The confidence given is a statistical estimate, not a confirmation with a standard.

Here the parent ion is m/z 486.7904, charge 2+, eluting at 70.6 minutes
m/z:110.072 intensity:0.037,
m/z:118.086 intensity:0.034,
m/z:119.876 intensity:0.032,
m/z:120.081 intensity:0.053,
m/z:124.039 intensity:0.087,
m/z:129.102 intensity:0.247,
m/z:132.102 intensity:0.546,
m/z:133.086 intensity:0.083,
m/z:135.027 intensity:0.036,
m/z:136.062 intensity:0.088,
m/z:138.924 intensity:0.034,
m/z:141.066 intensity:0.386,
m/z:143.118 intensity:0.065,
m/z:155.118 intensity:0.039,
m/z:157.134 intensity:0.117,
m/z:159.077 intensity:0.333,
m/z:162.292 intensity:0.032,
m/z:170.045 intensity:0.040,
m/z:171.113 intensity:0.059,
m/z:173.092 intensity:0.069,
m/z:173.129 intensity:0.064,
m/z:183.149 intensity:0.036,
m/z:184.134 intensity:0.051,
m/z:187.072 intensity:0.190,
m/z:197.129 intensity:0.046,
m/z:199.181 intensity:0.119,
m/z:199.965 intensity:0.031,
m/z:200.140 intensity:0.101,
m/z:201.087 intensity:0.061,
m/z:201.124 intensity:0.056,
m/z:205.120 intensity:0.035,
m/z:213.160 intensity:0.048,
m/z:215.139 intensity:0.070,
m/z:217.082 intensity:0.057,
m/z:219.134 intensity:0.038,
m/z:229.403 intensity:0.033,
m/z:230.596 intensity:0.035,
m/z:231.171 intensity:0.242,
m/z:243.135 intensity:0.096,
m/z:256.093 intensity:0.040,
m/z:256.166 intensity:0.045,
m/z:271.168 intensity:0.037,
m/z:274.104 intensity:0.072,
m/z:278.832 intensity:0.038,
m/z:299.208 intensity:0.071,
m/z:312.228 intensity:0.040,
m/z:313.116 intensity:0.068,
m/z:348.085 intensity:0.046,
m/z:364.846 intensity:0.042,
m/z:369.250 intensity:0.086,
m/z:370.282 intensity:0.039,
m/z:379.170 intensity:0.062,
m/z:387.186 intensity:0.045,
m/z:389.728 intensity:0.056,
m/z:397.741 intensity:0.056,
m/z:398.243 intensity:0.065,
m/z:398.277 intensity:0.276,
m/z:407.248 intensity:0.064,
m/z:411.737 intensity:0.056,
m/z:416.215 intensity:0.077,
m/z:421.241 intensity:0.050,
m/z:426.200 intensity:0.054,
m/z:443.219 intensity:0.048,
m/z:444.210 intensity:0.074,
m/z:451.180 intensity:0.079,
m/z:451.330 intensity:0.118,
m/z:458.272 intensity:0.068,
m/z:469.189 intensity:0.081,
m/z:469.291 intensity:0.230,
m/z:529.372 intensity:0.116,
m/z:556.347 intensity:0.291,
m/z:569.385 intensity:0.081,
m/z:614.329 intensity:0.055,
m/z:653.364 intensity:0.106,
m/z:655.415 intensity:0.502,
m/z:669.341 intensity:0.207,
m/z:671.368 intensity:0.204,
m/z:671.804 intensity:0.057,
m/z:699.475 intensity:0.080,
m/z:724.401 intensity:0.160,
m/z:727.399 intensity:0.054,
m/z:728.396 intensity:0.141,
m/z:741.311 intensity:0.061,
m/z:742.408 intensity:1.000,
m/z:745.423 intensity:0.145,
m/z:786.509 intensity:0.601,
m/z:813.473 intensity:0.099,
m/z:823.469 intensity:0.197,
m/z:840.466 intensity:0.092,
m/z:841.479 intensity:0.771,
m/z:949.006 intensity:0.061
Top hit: GESGIKVAVL
Match confidence: almost certain, 99%
PTMs: none
Chemical formula: C43H77N11O14
Share of listed intensity explained: 51%
Bond coverage: 7 of 9
Source protein: WD repeat-containing protein 82 (WDR82, Q6UXN9)
Species: Homo sapiens
Residues whose order the peaks leave open: G4-I5, K6-V7
Assignments: 132.102: y1, 231.171: y2, 529.372: y5, 699.475: y7, 786.509: y8, 458.272: y9²⁺, 187.072: b2, 274.104: b3, 444.210: b5, 671.368: b7, 742.408: b8, 841.479: b9, 421.241: b9²⁺, 213.160: y2-H2O, 256.093: b3-H2O, 313.116: b4-H2O, 426.200: b5-H2O, 653.364: b7-H2O, 724.401: b8-H2O, 823.469: b9-H2O, 159.077: a2, 416.215: a5, 143.118: internal-GI-CO, 171.113: internal-GI, 217.082: internal-ES, 299.208: internal-GIK, 387.186: internal-ESGI, 398.277: internal-GIKV

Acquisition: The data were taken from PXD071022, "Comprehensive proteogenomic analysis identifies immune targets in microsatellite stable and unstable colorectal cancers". The sample is from Homo sapiens. Sample details: material: primary tumor tissue (colon); clinical group: colorectal adenocarcinoma; extract: HLA class I peptides (W6/32 immunoprecipitation). These peptides were analyzed without prior protease digestion. Data were collected on Orbitrap Ascend.